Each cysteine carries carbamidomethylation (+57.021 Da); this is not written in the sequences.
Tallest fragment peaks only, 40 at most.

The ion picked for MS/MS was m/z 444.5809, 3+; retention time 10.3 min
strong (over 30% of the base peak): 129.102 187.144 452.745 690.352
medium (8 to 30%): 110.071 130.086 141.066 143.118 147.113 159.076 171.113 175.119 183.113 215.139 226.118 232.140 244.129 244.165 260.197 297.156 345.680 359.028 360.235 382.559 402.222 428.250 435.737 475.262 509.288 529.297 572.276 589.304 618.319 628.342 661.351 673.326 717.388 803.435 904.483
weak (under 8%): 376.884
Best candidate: AN[Deamidated]KITITNDKGR [very strong]
PTMs: deamidation on N2; Elemental formula: C55H98N18O20; Theoretical neutral mass: 1330.7205 Da; Intensity explained: 56%
Peak assignments: 159.08: a2, 175.12: y1, 187.14: internal IT-CO, 215.14: internal IT, 232.14: y2, 244.13: internal N[Deamidated]K, 297.16: b3-H2O, 345.68: y6++, 360.24: y3, 382.56: y10+++, 402.22: y7++, 428.25: b4, 452.75: y8++, 475.26: y4, 509.29: y9++, 529.30: b5, 572.28: y5-NH3, 589.30: y5, 673.33: y6-NH3, 690.35: y6, 803.44: y7, 904.48: y8

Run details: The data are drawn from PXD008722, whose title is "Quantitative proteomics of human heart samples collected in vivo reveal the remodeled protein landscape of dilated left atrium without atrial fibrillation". Species of origin: Homo sapiens. Recorded for this sample: material: right atrium biopsy; clinical group: mitral valve regurgitation; fraction: 7. The protease here was trypsin. The mass spectrometer used was Q Exactive, with HCD as the fragmentation method.